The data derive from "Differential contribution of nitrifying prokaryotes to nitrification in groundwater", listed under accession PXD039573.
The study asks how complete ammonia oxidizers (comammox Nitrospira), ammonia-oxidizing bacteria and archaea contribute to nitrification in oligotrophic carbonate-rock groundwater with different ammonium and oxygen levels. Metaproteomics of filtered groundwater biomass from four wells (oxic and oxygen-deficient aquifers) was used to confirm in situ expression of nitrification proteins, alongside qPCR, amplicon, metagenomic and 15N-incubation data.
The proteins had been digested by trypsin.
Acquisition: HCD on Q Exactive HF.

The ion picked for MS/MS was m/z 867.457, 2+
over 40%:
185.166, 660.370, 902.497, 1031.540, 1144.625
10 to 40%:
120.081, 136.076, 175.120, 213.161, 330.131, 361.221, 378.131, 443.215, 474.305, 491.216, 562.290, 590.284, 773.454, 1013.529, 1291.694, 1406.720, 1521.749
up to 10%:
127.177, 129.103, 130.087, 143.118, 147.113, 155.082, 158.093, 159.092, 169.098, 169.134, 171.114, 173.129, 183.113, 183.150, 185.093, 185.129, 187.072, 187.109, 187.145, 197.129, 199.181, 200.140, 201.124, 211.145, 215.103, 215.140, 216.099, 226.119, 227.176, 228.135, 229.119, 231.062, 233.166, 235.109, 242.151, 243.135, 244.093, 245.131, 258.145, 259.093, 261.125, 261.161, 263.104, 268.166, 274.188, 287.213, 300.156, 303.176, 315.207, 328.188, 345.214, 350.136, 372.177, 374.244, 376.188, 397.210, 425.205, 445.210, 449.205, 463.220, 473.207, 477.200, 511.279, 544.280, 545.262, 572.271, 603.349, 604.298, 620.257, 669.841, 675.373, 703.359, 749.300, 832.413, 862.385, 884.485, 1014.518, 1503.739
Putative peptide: LVDDFIEEIGELSVR
Assignment confidence: 0.99
Modified residues: none; Formula: C77H124N18O27; Calculated mass: 1732.8883 Da; Share of listed intensity explained: 81%; Bonds covered: 13 of 14; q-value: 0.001
Fragment assignments:
- 1031.540: y9+
- 660.370: y6+
- 1144.625: y10+
- 185.166: a2+
- 902.497: y8+
- 1521.749: y13+
- 773.454: y7+
- 378.131: DDF internal
- 120.081: F immonium
- 213.161: b2+
- 491.216: DDFI internal
- 1291.694: y11+
- 175.120: y1+
- 474.305: y4+
- 443.215: b4+
- 590.284: b5+
- 562.290: a5+
- 1406.720: y12+
- 361.221: y3+
- 330.131: VDD internal
- 1013.529: y9-H2O+
- 328.188: b3+
- 603.349: y5+
- 263.104: DF internal
- 376.188: DFI internal
- 261.161: FI internal
- 201.124: LS internal
- 243.135: IE internal
- 233.166: FI-CO internal
- 477.200: VDDF internal
- 274.188: y2+
- 215.140: IE-CO internal
- 372.177: IEE internal
- 884.485: y8-H2O+
- 235.109: DF-CO internal
- 231.062: DD internal
- 183.113: LS-H2O internal
- 1503.739: y13-H2O+
- 300.156: EIG internal
- 187.109: SV internal
- 171.114: IG internal
- 1014.518: y9-NH3+
- 572.271: b5-H2O+
- 143.118: IG-CO internal
- 425.205: b4-H2O+
- 832.413: b7+
- 169.098: SV-H2O internal
- 187.072: GE internal
- 173.129: LS-CO internal
- 158.093: y1-NH3+
- 215.103: VD internal
- 259.093: EE internal